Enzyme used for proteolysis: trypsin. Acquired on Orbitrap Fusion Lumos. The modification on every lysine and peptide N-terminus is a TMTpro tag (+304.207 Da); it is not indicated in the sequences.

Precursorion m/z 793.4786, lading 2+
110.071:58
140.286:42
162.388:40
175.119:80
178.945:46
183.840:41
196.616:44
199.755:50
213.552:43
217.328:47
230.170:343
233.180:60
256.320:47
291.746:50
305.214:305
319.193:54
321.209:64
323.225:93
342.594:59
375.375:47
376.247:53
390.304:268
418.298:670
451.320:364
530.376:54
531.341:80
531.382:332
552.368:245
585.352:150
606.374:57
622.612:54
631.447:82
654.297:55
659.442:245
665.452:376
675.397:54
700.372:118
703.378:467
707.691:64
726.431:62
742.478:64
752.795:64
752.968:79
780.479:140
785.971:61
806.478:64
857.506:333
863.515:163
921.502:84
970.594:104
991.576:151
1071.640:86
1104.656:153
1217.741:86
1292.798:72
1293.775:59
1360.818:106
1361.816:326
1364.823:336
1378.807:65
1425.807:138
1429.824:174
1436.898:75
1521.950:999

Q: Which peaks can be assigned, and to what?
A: {"451.320": "y1 +K", "552.368": "y2 +T", "665.452": "y3 +L", "780.479": "y4 +D", "418.298": "b1 +L", "531.382": "b2 +L", "659.442": "b3 +Q", "806.478": "b4 +M[Oxidation]", "921.502": "b5 +D", "863.515": "y5-CH4SO", "991.576": "y6-CH4SO", "1104.656": "y7-CH4SO", "742.478": "b4-CH4SO", "857.506": "b5-CH4SO", "970.594": "b6-CH4SO", "1071.640": "b7-CH4SO", "390.304": "a1", "631.447": "a3", "305.214": "whole tag"}

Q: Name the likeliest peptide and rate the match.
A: LLQM[Oxidation]DLTK (confidence 0.99)